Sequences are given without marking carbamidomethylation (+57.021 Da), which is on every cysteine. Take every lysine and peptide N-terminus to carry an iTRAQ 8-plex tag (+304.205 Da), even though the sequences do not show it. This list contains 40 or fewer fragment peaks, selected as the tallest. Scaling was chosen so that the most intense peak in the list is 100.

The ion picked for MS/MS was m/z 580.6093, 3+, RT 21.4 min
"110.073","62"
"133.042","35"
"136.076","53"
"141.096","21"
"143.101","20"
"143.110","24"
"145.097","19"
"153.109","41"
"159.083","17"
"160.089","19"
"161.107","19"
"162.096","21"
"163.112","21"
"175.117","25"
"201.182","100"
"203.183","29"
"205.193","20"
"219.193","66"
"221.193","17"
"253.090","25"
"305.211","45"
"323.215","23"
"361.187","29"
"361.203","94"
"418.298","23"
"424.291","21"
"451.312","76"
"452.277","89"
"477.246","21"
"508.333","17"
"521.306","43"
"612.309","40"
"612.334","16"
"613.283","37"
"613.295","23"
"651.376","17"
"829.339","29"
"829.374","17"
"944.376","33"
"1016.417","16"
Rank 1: FCIADSEHDWR
Match confidence: 0.99
PTMs: only the fixed ones
Molecular formula: C69[13C]7H110N21[15N]O23S
Precursor mass error: +1.2 ppm
Intensity explained: 37%
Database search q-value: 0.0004
Residues the ladder does not order: I3-A4, S6-E7, H8-D9
Matched peaks:
y1+: 175.12
y2+: 361.20
y4+: 613.28
y6+: 829.37
y7+: 944.38
b1+: 452.28
b2+: 612.31
a1+: 424.29
imm(H): 110.07
imm(C(cam)): 133.04
intact tag: 305.21

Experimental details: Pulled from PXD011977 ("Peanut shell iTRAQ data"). Sampled organism(s): Arachis hypogaea. Experimental condition: run type: fraction series; material: shell; extract: high-pH reversed-phase peptide fraction; itraq channels: mixed treatment conditions. enzyme=trypsin. The mass spectrometer was TripleTOF 5600.